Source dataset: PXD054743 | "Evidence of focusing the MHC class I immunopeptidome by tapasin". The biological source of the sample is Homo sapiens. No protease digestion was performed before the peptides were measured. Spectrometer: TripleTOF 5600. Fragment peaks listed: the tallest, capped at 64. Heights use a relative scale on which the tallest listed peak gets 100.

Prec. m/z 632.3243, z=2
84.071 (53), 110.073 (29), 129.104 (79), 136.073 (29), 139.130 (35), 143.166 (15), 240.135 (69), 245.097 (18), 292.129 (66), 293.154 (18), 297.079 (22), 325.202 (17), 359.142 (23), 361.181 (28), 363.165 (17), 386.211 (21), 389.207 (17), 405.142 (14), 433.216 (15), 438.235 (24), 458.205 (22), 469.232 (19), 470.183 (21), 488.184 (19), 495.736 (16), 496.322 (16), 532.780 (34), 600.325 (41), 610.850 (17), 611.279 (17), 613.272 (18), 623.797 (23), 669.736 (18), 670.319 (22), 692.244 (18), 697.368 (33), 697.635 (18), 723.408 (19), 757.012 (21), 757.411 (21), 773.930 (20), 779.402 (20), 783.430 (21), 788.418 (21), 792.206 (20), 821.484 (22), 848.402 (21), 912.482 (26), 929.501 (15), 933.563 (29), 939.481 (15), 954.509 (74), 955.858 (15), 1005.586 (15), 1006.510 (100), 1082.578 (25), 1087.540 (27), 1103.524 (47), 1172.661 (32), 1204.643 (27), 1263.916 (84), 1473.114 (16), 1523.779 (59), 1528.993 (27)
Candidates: {"KEPM[Oxidation]NPIKQY": 0.90}
Molecular formula: C56H90N14O17S
Theoretical neutral mass: 1262.6329 Da
Precursor mass error: +0.9 ppm
Matched intensity: 25%
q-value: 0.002
Protein: Inorganic pyrophosphatase 2, mitochondrial (PPA2, Q9H2U2)
Residues: 111-120
Taxon: Homo sapiens
Precursor neutral mass: 1262.634 Da
Peak assignments: 136.073 is imm Y; 240.135 is b2-H2O; 292.129 is y2-H2O; 438.235 is y3; 532.780 is b9-H2O^2; 600.325 is precursor-CH4SO^2; 954.509 is b8; 1006.510 is y8; 1082.578 is b9